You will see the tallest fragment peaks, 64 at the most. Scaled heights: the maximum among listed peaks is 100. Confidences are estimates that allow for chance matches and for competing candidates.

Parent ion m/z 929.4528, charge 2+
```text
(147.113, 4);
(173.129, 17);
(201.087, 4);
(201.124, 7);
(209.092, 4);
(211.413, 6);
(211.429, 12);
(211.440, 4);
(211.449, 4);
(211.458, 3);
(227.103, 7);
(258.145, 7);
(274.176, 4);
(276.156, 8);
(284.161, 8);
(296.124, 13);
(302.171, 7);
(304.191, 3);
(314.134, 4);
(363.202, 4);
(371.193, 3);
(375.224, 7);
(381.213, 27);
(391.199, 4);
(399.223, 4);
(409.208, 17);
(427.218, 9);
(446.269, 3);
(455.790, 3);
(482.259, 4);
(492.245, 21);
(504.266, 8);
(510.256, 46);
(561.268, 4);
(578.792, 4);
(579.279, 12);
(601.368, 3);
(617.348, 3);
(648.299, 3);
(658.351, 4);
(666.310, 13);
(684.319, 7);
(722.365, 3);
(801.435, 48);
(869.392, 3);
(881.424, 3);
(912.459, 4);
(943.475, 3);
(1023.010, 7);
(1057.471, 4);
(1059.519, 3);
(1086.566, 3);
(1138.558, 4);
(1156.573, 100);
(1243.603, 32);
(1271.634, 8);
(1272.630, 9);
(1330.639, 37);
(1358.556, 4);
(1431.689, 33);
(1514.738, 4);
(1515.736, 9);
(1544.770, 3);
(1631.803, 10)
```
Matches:
#1 EPSLTSSPEEPSLEVEK (confidence 0.99)
PTMs: none; Molecular formula: C79H128N18O33; Calculated monoisotopic mass: 1856.8891 Da; Precursor error: +1.0 ppm; Share of listed intensity explained: 70%; Bonds covered: 13 of 16; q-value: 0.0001; Organism: Synechocystis sp.; Observed mass: 1856.891 Da; Stretches of unproven order: E1-P2, P11-S12
Peak annotations: y1 (147.113), SL-CO internal (173.129), SL internal (201.124), b2-H2O (209.092), b2 (227.103), y2-H2O (258.145), y2 (276.156), SLT-H2O internal (284.161), b3-H2O (296.124), SLT internal (302.171), b3 (314.134), y3 (375.224), a4 (399.223), b4-H2O (409.208), b4 (427.218), y4 (504.266), b5-H2O (510.256), y10++ (578.792), y5 (617.348), b7-H2O (684.319), y7 (801.435), y8-H2O (912.459), b10 (1057.471), y9 (1059.519), y10-H2O (1138.558), y10 (1156.573), y11 (1243.603), y12 (1330.639), y13 (1431.689), y14 (1544.770), y15 (1631.803)

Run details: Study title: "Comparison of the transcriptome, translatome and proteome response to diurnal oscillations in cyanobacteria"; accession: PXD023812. Source species: Synechocystis sp. PCC 6803 substr. GT-I. The peptides result from digestion with trypsin. Run on Q Exactive HF, fragmented with HCD.